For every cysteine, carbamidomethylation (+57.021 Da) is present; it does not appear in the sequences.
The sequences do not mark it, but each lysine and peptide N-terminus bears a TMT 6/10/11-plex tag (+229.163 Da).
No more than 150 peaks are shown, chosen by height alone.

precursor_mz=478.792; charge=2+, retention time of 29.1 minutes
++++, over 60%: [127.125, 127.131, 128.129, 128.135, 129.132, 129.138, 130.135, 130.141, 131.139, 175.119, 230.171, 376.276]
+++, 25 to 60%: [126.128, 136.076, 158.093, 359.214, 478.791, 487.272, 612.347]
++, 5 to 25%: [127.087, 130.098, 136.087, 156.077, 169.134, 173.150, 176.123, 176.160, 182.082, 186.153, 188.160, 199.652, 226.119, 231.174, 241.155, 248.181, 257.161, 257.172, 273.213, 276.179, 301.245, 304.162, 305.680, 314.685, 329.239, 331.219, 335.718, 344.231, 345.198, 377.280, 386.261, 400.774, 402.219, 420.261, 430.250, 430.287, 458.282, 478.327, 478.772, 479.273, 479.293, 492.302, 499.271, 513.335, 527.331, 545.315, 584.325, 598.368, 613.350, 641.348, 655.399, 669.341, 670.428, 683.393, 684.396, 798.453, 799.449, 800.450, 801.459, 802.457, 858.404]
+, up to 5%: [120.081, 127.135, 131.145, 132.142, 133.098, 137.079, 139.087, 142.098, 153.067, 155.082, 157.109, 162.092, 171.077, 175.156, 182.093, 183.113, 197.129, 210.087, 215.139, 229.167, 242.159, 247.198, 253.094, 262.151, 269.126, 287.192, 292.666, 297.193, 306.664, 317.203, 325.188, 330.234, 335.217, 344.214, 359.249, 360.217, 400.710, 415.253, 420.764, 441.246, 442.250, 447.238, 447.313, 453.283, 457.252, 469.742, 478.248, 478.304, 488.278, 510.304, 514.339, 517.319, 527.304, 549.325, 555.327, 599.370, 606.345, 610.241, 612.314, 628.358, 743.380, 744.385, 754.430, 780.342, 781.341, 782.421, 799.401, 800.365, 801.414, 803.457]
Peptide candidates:
1. EAGPVVR - 0.95
Modifications: only the fixed ones; Chemical formula: C39[13C]4H74N11[15N]O12; Bonds covered: 6 of 6; Protein match: Disks large homolog 3 (Dlg3, P70175); Position in protein: 223-229; Measured neutral mass: 955.569 Da
Explained peaks: 175.12 y1, 527.33 y5, 598.37 y6, 359.21 b1, 430.25 b2, 487.27 b3, 584.33 b4, 683.39 b5, 157.11 y1-H2O, 158.09 y1-NH3, 257.16 y2-NH3, 453.28 y4-NH3, 510.30 y5-NH3, 331.22 a1, 655.40 a5, 478.79 precursor++, 226.12 AGP internal, 325.19 AGPV internal, 230.17 whole tag, 126.13 reporter, 127.13 reporter, 127.13 reporter, 127.14 reporter, 128.13 reporter, 128.14 reporter, 129.13 reporter, 129.14 reporter, 130.14 reporter, 130.14 reporter, 131.14 reporter, 131.15 reporter, 132.14 reporter iso1, 176.12 y1 iso1, 231.17 whole tag iso1, 360.22 b1 iso1, 479.29 precursor++ iso1, 488.28 b3 iso1, 599.37 y6 iso1, 684.40 b5 iso1

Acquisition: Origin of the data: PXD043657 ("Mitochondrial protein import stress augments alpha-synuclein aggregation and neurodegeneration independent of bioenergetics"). Sampled organism(s): Mus musculus. Conditions of this sample: material: spinal cord, Triton X-100 insoluble fraction; extract: 0.5% Triton X-100 insoluble fraction. Enzyme: trypsin. Run on Orbitrap Fusion Lumos.